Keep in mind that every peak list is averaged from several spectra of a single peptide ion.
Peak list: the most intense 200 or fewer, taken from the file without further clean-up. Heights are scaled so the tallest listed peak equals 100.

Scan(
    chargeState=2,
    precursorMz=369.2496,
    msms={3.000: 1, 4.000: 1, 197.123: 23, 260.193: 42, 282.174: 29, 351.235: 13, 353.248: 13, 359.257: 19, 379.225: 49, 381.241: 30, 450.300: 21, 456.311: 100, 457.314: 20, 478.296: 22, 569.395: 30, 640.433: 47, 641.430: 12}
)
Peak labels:
260.19	y2
359.26	y3
456.31	y4
569.40	y5
640.43	y6
282.17	b3
379.23	b4
478.30	b5
351.24	a4
450.30	a5
197.12	internal PV
381.24	internal ALPV
457.31	y4 isotope
641.43	y6 isotope
Call: PALPVLK
ID confidence: 0.99
Modifications: none
Chemical formula: C36H64N8O8
From protein: Calcium sensing receptor, chloroplastic (B6TVL4)
Residues: 104-110
Stretches of unproven order: L6-K7

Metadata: The sample is from Zea mays. Peptide fragmentation: CID.